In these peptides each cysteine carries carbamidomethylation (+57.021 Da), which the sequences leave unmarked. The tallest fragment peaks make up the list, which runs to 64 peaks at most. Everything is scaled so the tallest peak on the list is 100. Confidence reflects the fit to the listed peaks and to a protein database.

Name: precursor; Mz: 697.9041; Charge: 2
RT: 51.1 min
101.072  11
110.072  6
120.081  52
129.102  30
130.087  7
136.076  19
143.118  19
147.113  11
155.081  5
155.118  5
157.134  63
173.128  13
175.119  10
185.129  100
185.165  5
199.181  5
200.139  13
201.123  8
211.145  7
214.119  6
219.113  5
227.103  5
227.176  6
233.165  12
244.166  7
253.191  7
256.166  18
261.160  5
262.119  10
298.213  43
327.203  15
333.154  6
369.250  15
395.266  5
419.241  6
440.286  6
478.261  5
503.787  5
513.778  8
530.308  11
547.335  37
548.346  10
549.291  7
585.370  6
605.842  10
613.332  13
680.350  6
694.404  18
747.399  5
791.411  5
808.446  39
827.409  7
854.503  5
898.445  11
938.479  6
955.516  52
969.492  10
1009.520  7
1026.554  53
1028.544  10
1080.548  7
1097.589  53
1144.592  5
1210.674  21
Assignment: ALLAAFNFPFRK
Confidence: almost certain
Other candidates: none found
Mods: none; Calculated monoisotopic mass: 1393.7870 Da; Precursor mass error: +4.7 ppm; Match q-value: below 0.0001; Precursor neutral mass: 1393.794 Da; Order not shown by the fragments: A1-L2, P9-R11
Ions assigned: 120.081 is F immonium; 129.102 is y1-H2O; 130.087 is y1-NH3; 147.113 is y1; 157.134 is a2; 185.129 is b2; 199.181 is internal LL-CO; 219.113 is internal AF; 227.176 is internal LL; 256.166 is internal LAA; 262.119 is internal FN; 298.213 is b3; 333.154 is internal AFN; 369.250 is b4; 440.286 is b5; 478.261 is y7^2; 513.778 is y8^2; 530.308 is y4-NH3; 547.335 is y4; 605.842 is y10^2; 694.404 is y5; 808.446 is y6; 955.516 is y7; 1009.520 is y8-NH3; 1026.554 is y8; 1097.589 is y9; 1210.674 is y10

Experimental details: Enzyme used for proteolysis: trypsin. Instrument used: Q Exactive HF. Fragmentation used: HCD.